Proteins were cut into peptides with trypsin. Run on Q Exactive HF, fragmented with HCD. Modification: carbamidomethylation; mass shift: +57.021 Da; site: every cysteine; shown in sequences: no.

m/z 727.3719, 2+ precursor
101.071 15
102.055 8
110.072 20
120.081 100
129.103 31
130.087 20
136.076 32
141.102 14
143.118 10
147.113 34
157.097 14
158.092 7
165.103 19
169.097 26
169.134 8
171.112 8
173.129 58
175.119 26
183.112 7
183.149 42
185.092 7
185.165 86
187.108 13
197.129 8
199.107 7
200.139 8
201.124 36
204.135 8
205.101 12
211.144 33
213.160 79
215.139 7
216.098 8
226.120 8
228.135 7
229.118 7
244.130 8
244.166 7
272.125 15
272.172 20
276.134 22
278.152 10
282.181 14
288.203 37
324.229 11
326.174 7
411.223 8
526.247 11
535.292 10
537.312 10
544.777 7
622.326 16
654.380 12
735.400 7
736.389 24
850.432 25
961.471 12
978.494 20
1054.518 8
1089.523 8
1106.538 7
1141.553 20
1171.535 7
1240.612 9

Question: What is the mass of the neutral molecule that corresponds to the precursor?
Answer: First m/z − 1.00728, then × 2: 1452.729 Da.

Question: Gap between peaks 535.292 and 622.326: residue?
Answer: The distance between the peaks is 87.034, which fits the residue mass of serine (S), 87.032.

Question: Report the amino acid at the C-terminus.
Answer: That is lysine (K).

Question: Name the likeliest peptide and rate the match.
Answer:
1. SIFQQDLSGSLMK 0.99

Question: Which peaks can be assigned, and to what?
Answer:
| m/z | ion |
|---|---|
| 101.071 | Q immonium |
| 120.081 | F immonium |
| 129.103 | y1-H2O |
| 130.087 | y1-NH3 |
| 147.113 | y1 |
| 173.129 | a2 |
| 183.112 | b2-H2O |
| 201.124 | b2 |
| 278.152 | y2 |
| 535.292 | y5 |
| 544.777 | y10-H2O++ |
| 622.326 | y6 |
| 735.400 | y7 |
| 850.432 | y8 |
| 961.471 | y9-NH3 |
| 978.494 | y9 |
| 1089.523 | y10-NH3 |
| 1106.538 | y10 |

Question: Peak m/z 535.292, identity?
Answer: At m/z 535.292 the ion is y5, which denotes the last 5 residues (GSLMK), charge 1+.

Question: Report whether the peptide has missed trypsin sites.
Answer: None were missed.

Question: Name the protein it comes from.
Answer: TLDc domain-containing protein (CELE_Y39A3CL.4, A0A8S4QCF9, Caenorhabditis elegans), residues 61 to 73.

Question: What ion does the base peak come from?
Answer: The signal at m/z 120.081 corresponds to F immonium, namely the immonium ion of phenylalanine.